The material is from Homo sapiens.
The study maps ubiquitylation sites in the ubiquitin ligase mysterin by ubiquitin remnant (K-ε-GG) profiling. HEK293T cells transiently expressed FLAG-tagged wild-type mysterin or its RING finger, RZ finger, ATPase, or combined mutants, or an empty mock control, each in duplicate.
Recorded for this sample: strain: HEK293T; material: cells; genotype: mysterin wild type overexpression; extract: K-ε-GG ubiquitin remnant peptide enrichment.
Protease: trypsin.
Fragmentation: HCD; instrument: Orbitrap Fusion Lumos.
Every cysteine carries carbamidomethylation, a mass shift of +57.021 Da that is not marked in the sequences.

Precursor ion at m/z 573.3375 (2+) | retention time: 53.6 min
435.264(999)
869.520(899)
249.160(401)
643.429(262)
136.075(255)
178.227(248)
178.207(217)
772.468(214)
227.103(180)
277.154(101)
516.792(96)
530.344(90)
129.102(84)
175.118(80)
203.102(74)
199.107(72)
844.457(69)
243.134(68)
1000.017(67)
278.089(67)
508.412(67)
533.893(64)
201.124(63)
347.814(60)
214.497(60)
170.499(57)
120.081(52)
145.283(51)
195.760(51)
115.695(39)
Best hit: IYPELLK(+114.04)R, almost certain
Modified residues: a diglycine remnant of ubiquitin on K7; Theoretical neutral mass: 1144.6604 Da; Error: +0.0 ppm; Explained intensity: 73%; Bond coverage: 6 of 7; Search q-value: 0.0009; Organism: Homo sapiens; Order taken from the database: L6-K7
Fragment ions: immonium Y = 136.075, y1 = 175.118, int(PE-CO) = 199.107, int(PE) = 227.103, int(EL) = 243.134, a2 = 249.160, b2 = 277.154, y6^2+ = 435.264, y7^2+ = 516.792, y3 = 530.344, y4 = 643.429, y5 = 772.468, y6 = 869.520